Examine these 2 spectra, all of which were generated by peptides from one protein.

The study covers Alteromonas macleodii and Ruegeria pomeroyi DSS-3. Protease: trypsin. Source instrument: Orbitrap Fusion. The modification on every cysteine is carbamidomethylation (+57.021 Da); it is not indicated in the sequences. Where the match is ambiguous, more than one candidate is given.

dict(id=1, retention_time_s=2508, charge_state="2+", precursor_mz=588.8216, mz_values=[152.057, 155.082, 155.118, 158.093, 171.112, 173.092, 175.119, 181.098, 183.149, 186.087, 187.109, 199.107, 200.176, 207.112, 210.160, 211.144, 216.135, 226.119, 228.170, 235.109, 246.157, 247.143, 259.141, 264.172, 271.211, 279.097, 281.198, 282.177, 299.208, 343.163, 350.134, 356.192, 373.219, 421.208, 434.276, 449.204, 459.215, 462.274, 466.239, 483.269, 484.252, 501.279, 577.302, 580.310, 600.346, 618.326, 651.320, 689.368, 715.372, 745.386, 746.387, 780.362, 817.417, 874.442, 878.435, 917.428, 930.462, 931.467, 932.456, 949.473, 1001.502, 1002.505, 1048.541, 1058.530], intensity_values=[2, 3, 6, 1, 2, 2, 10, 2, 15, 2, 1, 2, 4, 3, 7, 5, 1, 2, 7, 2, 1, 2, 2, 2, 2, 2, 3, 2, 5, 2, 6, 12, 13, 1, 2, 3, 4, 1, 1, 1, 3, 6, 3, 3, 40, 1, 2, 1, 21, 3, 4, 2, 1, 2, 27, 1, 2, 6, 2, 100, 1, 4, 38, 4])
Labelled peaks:
- y8+, 949.473
- y5+, 600.346
- y9+, 1048.541
- y7+, 878.435
- y6+, 715.372
- y3+, 373.219
- y3-NH3+, 356.192
- y1+, 175.119
- b2+, 228.170
- b2-H2O+, 210.160
- y4+, 501.279
- internal AYD, 350.134
- y8-H2O+, 931.467
- b3+, 299.208
- b2-NH3+, 211.144
- a2+, 200.176
- b3-H2O+, 281.198
- internal VAYD, 449.204
- b5+, 577.302
- internal AY-CO, 207.112
- prec-NH3++, 580.310
- y4-NH3+, 484.252
- a3+, 271.211
- b3-NH3+, 282.177
- internal VA, 171.112
- internal PT, 199.107
- a4+, 434.276
- internal QP, 226.119
- internal YD, 279.097
- internal AY, 235.109
- internal DVQ, 343.163
- internal PT-H2O, 181.098
- y2-NH3+, 259.141
- y1-NH3+, 158.093
- y8-H2O++, 466.239
- b4+, 462.274
- y4-H2O+, 483.269
Plausible peptides:
1. KVAYDVQPTR (prob. 99%)

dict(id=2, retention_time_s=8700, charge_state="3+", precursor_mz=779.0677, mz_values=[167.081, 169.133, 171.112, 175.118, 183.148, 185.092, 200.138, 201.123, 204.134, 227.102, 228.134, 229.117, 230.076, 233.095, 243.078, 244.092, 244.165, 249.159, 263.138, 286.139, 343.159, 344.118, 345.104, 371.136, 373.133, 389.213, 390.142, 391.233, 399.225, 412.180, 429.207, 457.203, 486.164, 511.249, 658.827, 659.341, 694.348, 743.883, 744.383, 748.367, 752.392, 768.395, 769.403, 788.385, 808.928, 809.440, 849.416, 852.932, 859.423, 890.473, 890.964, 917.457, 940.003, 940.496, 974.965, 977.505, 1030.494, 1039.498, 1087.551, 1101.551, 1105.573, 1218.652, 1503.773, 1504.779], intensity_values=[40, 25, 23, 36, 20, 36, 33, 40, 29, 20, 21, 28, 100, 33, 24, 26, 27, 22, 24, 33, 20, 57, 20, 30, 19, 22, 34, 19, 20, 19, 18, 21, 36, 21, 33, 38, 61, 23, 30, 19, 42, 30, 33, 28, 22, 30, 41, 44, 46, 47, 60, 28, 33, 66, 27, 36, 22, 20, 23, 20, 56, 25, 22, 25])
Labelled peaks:
- b2+, 230.076
- b3+, 344.118
- y9+, 1105.573
- y15++, 890.473
- y13++, 752.392
- y7+, 849.416
- y8+, 977.505
- y1+, 175.118
- y16++, 940.003
- internal IGD, 286.139
- y13-NH3++ isotope, 744.383
- y13+ isotope, 1504.779
- y10+, 1218.652
- y9-H2O+, 1087.551
- y13-NH3++, 743.883
- y14++, 808.928
- y13+, 1503.773
- b4+, 457.203
- internal DNI, 343.159
- internal IGDL, 399.225
- y6+, 748.367
- a4+, 429.207
Plausible peptides:
1. NDNIVYIGDLIQKTEAEMLR (prob. 99%)
Probably mixed in: EMQDEFAVASQNKAEAAQNAGK/3 at m/z 779.70, with y2+ 204.134, y4+ 389.213, y7+ 659.341, y8+ 788.385, y9+ 859.423

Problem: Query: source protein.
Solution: DNA-directed RNA polymerase subunit alpha (rpoA, Q5LW32, Ruegeria pomeroyi).

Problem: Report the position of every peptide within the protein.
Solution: KVAYDVQPTR (181-190), NDNIVYIGDLIQKTEAEMLR (273-292).

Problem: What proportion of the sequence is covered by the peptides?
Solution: 9%, that is 30 of 338 residues.